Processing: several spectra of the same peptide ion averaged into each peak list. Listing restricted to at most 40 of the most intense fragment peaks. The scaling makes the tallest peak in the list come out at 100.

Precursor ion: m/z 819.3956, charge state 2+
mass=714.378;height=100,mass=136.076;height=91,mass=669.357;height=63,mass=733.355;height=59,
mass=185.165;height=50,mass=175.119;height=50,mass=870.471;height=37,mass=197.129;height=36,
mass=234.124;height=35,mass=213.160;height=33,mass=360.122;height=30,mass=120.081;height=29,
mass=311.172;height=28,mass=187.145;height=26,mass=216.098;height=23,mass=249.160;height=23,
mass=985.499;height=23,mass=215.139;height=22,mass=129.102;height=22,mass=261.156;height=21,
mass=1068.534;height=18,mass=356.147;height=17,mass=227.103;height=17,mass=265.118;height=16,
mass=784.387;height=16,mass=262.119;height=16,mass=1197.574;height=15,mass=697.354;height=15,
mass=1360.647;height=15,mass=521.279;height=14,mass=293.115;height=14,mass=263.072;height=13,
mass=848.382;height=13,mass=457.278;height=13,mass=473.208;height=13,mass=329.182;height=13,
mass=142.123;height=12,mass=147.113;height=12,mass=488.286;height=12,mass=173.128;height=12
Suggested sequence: LTNFSNLDPDM[+15.9949]LNK (prob. 70%) or LS[+14.0157]NFSNLDPDM[+15.9949]LNK (prob. 15%)
Labelled peaks (first sequence): {"y1+": 147.113, "y2+": 261.156, "y4+": 521.279, "y6+": 733.355, "y7+": 848.382, "b2+": 215.139, "b3+": 329.182, "y1-H2O+": 129.102, "y4-CH4SO+": 457.278, "y6-CH4SO+": 669.357, "y7-CH4SO+": 784.387, "b2-H2O+": 197.129, "b3-H2O+": 311.172, "a2+": 187.145, "internal PDM[+15.9949]": 360.122, "internal PDM[+15.9949]L": 473.208, "immonium F": 120.081}

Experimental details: The sample was sourced from Escherichia coli. MS2 fragmentation method: HCD.